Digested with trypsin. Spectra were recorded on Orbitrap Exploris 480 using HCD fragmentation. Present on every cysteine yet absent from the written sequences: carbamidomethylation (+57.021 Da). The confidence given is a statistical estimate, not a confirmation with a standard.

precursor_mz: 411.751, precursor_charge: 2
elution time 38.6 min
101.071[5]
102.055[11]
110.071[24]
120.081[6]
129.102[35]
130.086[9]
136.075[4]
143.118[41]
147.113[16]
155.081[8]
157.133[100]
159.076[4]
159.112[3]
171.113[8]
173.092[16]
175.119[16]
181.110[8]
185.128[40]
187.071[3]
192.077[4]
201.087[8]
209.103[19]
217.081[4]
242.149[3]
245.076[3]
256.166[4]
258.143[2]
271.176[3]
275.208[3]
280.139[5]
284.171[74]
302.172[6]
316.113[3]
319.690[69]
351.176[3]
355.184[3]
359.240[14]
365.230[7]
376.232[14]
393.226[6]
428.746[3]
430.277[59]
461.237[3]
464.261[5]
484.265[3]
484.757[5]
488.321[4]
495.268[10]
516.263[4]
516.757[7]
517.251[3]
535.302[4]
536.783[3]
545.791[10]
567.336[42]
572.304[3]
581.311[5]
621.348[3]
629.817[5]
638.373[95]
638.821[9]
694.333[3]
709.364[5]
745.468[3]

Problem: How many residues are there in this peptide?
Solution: 8 residues.

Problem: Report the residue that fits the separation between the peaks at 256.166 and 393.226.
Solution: They sit 137.060 apart, and that matches histidine (H) (residue mass 137.059).

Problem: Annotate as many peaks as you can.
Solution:
- 110.071: imm. H
- 157.133: a2
- 175.119: y1
- 181.110: AH-CO internal
- 185.128: b2
- 209.103: AH internal
- 256.166: b3
- 271.176: y2-NH3
- 280.139: AHA internal
- 284.171: y5^2
- 319.690: y6^2
- 351.176: AHAA internal
- 359.240: y3
- 365.230: a4
- 376.232: y7^2
- 393.226: b4
- 430.277: y4
- 464.261: b5
- 535.302: b6
- 567.336: y5
- 621.348: y6-NH3
- 638.373: y6

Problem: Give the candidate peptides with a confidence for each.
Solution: AIAHAAIR
Assignment confidence: 99%
Runners-up: n/a

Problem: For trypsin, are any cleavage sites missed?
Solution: Zero missed sites.

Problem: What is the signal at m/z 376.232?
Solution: mz=376.232; ion=y7^2; description=the last 7 residues (IAHAAIR), charge 2+

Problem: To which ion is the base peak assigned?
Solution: Peak at m/z 157.133, assigned a2: the first 2 residues (AI), charge 1+, minus CO.